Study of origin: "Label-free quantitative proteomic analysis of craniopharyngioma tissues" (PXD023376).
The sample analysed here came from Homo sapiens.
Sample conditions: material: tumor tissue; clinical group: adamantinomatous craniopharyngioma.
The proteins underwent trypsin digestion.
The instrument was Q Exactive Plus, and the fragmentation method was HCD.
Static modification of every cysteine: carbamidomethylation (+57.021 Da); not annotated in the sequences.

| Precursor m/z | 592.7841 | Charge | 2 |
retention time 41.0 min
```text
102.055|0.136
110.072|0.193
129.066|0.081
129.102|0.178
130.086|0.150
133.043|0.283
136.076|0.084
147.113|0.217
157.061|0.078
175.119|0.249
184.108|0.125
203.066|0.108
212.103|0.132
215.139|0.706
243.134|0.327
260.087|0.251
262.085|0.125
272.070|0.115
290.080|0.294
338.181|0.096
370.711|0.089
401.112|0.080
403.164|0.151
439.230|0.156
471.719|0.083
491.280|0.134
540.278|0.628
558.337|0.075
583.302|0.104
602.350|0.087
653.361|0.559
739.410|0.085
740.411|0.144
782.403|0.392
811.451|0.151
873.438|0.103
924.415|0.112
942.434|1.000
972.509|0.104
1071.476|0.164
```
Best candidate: LECEITTYR
Match confidence: 99%
Not ruled out: nothing close
Chemical formula: C50H81N13O18S
Monoisotopic mass: 1183.5543 Da
Cleavages seen: 8 of 8
Species: Homo sapiens
What each peak is: [(102.055, "E immonium"), (133.043, "C(cam) immonium"), (136.076, "Y immonium"), (175.119, "y1+"), (215.139, "a2+"), (243.134, "b2+"), (262.085, "internal EC-CO"), (272.070, "internal EC-H2O"), (290.080, "internal EC"), (338.181, "y2+"), (403.164, "b3+"), (439.230, "y3+"), (471.719, "y7++"), (540.278, "y4+"), (653.361, "y5+"), (782.403, "y6+"), (924.415, "y7-H2O+"), (942.434, "y7+"), (1071.476, "y8+")]